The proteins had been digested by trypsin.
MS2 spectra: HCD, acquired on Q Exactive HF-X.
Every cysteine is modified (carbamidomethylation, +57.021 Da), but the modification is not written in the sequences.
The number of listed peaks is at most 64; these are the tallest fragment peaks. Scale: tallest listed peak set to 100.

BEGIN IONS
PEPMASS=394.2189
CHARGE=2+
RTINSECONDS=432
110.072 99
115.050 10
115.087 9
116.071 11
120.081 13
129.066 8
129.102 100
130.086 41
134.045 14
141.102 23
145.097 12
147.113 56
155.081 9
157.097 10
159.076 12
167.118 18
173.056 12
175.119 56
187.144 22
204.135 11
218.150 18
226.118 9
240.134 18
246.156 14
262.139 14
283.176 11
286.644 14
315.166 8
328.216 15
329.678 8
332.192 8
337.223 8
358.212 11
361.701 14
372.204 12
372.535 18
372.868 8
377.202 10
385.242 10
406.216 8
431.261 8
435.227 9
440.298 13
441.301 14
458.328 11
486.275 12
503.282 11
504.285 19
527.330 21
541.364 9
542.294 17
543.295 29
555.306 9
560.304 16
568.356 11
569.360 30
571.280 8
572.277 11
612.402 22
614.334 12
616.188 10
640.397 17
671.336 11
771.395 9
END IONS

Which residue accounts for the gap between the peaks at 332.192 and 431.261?
The two peaks differ by 99.069; this matches valine (V), residue mass 99.068.

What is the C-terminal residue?
The residue is lysine (K).

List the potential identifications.
VQEVQGK
Estimated probability: 99%
Lower-ranked matches: none close

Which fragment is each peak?
y1 147.113, y2 204.135, y3 332.192, y4 431.261, y5 560.304, y1-H2O 129.102, y1-NH3 130.086, y3-NH3 315.166, y5-H2O 542.294, y6-NH3 671.336

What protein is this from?
Small ribosomal subunit protein eS1 (RPS1, A0A0F7SNW6), residues 88 to 94.

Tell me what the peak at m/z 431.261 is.
m/z 431.261, ion y4, the last 4 residues (VQGK), charge 1+.

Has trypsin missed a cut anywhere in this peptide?
No site was missed.

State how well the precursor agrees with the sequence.
Calculated m/z: 394.2191; error: -0.4 ppm.